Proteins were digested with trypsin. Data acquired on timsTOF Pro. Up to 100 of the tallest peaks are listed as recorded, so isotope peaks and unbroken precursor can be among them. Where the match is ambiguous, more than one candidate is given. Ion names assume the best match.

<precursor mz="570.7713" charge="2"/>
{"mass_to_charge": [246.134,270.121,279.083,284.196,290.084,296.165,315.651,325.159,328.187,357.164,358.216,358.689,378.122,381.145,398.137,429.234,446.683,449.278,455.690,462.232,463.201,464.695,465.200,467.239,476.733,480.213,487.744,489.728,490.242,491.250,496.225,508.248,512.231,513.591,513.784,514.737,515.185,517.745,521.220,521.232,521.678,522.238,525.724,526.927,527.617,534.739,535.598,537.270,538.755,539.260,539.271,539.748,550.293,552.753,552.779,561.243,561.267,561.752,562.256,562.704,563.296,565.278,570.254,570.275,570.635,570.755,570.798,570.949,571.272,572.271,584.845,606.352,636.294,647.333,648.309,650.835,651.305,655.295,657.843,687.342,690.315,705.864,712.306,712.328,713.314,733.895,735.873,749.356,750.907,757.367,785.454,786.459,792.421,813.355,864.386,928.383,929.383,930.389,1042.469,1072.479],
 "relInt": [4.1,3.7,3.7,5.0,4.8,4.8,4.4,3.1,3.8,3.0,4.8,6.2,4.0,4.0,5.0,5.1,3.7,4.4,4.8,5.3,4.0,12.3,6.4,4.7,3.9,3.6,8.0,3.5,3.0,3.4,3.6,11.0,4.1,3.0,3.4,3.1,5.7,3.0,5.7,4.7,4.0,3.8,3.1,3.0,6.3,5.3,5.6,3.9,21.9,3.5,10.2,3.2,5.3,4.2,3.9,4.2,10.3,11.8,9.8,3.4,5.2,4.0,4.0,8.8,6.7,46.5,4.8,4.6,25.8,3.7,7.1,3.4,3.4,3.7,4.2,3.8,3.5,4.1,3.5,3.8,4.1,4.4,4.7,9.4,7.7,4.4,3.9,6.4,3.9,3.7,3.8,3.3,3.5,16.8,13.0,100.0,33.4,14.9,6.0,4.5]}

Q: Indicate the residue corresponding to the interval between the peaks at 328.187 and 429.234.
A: They sit 101.047 apart, and that matches threonine (T) (residue mass 101.048).

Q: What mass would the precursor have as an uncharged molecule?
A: 1139.528 Da. Working: subtract the proton mass 1.00728 from the m/z, then multiply by 2.

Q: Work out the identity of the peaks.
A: y8 928.383, y8 iso1 929.383, y7 813.355, y8 iso2 930.389, y8-CH4SO 864.386, y8++ 464.695, y4 508.248, y8++ iso1 465.200, y7-CH4SO 749.356, b4 429.234, y8-H2O++ 455.690, y9++ 521.232, y6 712.306, y6-CH4SO 648.309, y9-H2O++ 512.231, y5 655.295, b7 690.315, b3 328.187, y4-H2O 490.242

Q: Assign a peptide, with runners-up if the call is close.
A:
#1 VIDTGM[+15.9949]GFER: firm

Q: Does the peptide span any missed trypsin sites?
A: Zero missed sites.

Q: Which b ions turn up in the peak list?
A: b3, b4 and b7.

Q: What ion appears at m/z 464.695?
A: m/z 464.695 represents y8++, namely the last 8 residues (DTGMGFER), charge 2+.